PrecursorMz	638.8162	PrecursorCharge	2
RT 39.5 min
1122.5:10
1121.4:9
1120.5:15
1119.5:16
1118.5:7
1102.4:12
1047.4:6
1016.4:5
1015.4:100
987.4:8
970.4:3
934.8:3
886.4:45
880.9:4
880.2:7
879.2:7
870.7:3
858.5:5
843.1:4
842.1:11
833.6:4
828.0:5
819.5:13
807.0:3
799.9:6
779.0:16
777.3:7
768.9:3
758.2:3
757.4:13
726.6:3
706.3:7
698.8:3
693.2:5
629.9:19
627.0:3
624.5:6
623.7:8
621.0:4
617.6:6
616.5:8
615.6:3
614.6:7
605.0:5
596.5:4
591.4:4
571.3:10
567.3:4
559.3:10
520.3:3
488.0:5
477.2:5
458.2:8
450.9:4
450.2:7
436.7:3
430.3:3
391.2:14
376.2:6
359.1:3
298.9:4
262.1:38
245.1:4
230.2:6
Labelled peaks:
| m/z | ion |
|---|---|
| 1015.4 | b5 |
| 886.4 | b4 |
| 262.1 | y2 |
| 629.9 | precursor-18(2+) |
| 391.2 | y3 |
| 819.5 | y6 |
| 757.4 | b3 |
| 1102.4 | b6 |
| 571.3 | b2 |
| 458.2 | b1 |
| 706.3 | y5 |
| 1016.4 | b5 iso1 |
| 245.1 | y2-17 |
| 758.2 | b3 iso1 |
| 430.3 | a1 |
| 520.3 | y4 |
Sequence: (+229.16)-C(+125.05)LWEESR - 0.99
Mods: a TMT 6/10/11-plex tag on the N-terminus and N-ethylmaleimide on C1
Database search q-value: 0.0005
Measured neutral mass: 1275.618 Da
Order not shown by the fragments: none

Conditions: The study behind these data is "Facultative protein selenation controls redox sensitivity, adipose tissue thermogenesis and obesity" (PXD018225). Sampled organism(s): Mus musculus. Proteins were digested with trypsin. Acquired on LTQ Orbitrap Velos with CID. Fragments were measured at unit resolution, so match them within 0.5 m/z.